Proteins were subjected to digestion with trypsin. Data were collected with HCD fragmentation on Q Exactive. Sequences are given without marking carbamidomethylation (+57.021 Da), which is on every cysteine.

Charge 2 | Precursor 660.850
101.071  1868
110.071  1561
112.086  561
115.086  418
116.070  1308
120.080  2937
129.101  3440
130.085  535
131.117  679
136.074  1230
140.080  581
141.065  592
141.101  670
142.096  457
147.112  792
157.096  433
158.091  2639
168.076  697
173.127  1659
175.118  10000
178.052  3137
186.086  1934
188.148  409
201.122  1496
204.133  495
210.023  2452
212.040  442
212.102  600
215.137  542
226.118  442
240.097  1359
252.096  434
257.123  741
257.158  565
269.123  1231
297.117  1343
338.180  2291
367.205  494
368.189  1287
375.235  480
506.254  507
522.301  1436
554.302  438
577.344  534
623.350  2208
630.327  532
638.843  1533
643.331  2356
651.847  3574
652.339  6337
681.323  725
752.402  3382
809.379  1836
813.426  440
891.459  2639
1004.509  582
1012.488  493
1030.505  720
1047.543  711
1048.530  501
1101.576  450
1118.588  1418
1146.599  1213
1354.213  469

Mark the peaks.
175.118 y1 +R, 375.235 y3 +TV, 522.301 y4 +F, 623.350 y5 +T, 752.402 y6 +E, 186.086 b2 +QG, 257.123 b3 +A, 1146.599 b11, 257.158 y2-NH3, 368.189 y6-NH3++, 891.459 y7-NH3, 1047.543 y9-NH3, 1118.588 y10-NH3, 168.076 b2-H2O, 240.097 b3-NH3, 297.117 b4-NH3, 681.323 b7-NH3, 1030.505 b10-NH3, 101.071 a1, 158.091 a2, 651.847 precursor-H2O++, 652.339 precursor-NH3++, 129.101 internal GV-CO, 157.096 internal GV, 173.127 internal TV-CO, 201.122 internal TV, 112.086 R-NH3 immonium, 120.080 F immonium

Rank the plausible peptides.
{"QGAGVRETFTVR": "99%"}

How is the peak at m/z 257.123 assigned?
m/z 257.123 corresponds to b3, i.e. the first 3 residues (QGA), charge 1+.